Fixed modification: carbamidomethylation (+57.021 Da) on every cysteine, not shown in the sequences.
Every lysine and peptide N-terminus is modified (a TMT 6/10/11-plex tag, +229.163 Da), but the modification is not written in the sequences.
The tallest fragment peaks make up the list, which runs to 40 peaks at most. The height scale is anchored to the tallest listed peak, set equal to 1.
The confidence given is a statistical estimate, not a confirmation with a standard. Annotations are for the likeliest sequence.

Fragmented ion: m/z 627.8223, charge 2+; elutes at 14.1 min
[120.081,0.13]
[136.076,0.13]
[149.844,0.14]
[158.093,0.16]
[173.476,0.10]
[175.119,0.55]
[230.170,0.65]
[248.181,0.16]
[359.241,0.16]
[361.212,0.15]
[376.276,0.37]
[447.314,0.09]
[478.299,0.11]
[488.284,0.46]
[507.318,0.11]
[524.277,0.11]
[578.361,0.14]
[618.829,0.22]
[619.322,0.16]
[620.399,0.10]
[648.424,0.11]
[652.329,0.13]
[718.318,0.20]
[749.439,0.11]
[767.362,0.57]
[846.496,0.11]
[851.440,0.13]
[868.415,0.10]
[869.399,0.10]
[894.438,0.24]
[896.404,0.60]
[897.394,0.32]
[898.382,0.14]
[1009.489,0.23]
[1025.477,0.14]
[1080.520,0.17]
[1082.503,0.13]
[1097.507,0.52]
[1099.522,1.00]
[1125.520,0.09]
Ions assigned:
- 175.119: y1 +R
- 359.241: y3 +LA
- 488.284: y4 +E
- 894.438: y7 +YQD
- 361.212: b1 +M
- 524.277: b2 +Y
- 652.329: b3 +Q
- 767.362: b4 +D
- 896.404: b5 +E
- 1009.489: b6 +L
- 1080.520: b7 +A
- 158.093: y1-NH3
- 868.415: a5
- 136.076: immonium Y
- 230.170: cleaved tag
Peptide matches:
1. MYQDELAR | 99%
Modifications: only the fixed ones
Elemental formula: C51[13C]4H88N13[15N]O17S
Error: +1.9 ppm
Share of listed intensity explained: 47%
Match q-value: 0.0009
Observed mass: 1253.630 Da
Order taken from the database: none

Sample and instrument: The sample originates from Chlamydomonas reinhardtii. Cells grown in TAP or nitrogen-free TAP under continuous light at 25 °C; extracellular vesicles isolated from culture medium and proteins analysed by LC-MS/MS on an Orbitrap Fusion. Recorded for this sample: material: extracellular vesicles from culture medium. The digest was prepared with trypsin. Measured on Orbitrap Fusion (HCD).